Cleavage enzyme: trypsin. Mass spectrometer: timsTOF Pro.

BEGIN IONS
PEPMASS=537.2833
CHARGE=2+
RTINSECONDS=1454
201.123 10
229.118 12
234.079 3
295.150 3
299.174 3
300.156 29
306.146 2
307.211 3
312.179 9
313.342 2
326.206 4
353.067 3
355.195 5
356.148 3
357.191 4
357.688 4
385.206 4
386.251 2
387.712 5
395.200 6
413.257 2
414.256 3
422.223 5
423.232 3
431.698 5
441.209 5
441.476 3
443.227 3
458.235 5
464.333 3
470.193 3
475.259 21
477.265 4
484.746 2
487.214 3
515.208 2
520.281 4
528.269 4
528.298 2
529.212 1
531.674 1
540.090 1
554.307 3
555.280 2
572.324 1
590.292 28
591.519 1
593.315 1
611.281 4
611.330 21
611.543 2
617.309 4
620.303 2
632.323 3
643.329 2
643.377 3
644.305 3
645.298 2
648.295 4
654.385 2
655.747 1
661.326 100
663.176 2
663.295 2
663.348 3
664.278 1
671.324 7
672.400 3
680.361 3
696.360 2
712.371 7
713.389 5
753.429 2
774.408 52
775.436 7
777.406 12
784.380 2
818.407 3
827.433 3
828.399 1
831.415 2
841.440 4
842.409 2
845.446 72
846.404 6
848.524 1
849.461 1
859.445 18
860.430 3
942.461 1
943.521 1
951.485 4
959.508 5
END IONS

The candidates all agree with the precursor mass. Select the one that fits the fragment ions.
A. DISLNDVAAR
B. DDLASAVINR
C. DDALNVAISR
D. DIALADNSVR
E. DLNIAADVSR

DIALADNSVR, listed as D. b and y ion matches: 4 for A, 0 for B, 0 for C, 9 for D and 3 for E.

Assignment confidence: almost certain, 99%
Fragment annotation: 201.123 = a(2), 229.118 = b(2), 300.156 = b(3), 387.712 = y(7) 2+, 423.232 = y(8) 2+, 458.235 = y(4)-NH3, 475.259 = y(4), 528.269 = prec-H2O 2+, 590.292 = y(5), 644.305 = y(6)-NH3, 661.326 = y(6), 774.408 = y(7), 827.433 = y(8)-H2O, 845.446 = y(8)
Probable second peptide in the scan: NVFTGLEHR, 2+, precursor 536.77. Ions: 312.179 = y(2), 554.307 = y(4), 611.330 = y(5), 712.371 = y(6), 859.445 = y(7)